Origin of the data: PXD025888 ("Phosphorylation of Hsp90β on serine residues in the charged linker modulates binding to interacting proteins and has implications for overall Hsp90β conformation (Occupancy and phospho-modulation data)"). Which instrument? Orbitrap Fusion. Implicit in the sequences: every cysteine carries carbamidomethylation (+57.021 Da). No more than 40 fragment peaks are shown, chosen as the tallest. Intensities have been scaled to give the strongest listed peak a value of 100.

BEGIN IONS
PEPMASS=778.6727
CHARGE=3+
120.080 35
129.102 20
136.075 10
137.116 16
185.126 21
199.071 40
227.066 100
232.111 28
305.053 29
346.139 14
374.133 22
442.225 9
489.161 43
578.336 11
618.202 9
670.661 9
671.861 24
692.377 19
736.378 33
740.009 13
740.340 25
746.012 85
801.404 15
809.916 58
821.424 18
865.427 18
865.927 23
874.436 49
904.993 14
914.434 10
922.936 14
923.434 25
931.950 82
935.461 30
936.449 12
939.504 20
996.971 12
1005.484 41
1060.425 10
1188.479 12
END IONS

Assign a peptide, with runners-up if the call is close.
[Acetyl]-S[Phospho]DFDEFER[Label:13C(6)15N(4)]QLNENK[Label:13C(6)15N(2)]QER[Label:13C(6)15N(4)] [confident]

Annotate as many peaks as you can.
227.07: b2-H3PO4; 746.01: p-H3PO4+++; 931.95: y14++; 809.92: y12++; 874.44: y13++; 489.16: b4-H3PO4; 1005.48: y15++; 120.08: F immonium; 736.38: y11++; 935.46: y7; 923.43: y14-NH3++; 671.86: y10++; 865.93: y13-NH3++; 374.13: b3-H3PO4; 185.13: y1; 692.38: y5; 865.43: y13-H2O++; 821.42: y6; 801.40: y12-NH3++; 922.94: y14-H2O++; 1188.48: b9-H3PO4; 996.97: y15-NH3++; 936.45: y7 M+1; 578.34: y4; 1060.43: b8-H3PO4; 442.23: y3; 618.20: b5-H3PO4; 670.66: y15+++